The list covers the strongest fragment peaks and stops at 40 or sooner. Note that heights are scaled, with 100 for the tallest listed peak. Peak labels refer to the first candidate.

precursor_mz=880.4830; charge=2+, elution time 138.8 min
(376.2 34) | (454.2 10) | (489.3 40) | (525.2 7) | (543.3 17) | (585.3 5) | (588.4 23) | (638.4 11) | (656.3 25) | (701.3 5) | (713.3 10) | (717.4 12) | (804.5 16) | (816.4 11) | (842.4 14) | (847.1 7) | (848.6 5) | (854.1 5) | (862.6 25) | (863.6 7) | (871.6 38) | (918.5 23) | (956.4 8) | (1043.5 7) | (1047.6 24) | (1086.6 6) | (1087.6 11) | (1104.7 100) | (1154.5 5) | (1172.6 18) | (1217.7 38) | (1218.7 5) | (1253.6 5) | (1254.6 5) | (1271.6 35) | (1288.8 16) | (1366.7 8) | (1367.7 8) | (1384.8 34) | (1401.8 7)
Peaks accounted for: 376.2 y1, 489.3 y2, 588.4 y3, 717.4 y4, 804.5 y5, 918.5 y6, 1047.6 y7, 1104.7 y8, 1217.7 y9, 1288.8 y10, 1401.8 y11, 701.3 y11++, 543.3 b6, 656.3 b7, 713.3 b8, 842.4 b9, 956.4 b10, 1043.5 b11, 1172.6 b12, 1271.6 b13, 1384.8 b14, 1086.6 y8-H2O, 1087.6 y8-NH3, 454.2 b5-H2O, 525.2 b6-H2O, 638.4 b7-H2O, 1154.5 b12-H2O, 1253.6 b13-H2O, 1254.6 b13-NH3, 1366.7 b14-H2O, 871.6 p-H2O++, 1218.7 y9 iso1
Assignment: ASAELALGENSEVLK(tmt)
Reliability: 99%
Also possible: -
Mods: a TMT 6/10/11-plex tag on K15; Elemental formula: C73[13C]4H131N18[15N]O27; Mass error: -2.9 ppm; Explained intensity: 89%; Backbone bonds with an ion: 11 of 14; Order not fixed by the main ion series: A1-E4

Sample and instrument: The sample was sourced from Rattus norvegicus. Sample conditions: strain: Han Wistar (RjHan:WI); time: 12 weeks on diet; diet: CDAA and CSAA animals mixed in one TMT plex. Proteins were subjected to digestion with trypsin. Note that the data were acquired on Orbitrap Fusion Lumos with CID fragmentation. Fragment tolerance: 0.5 m/z.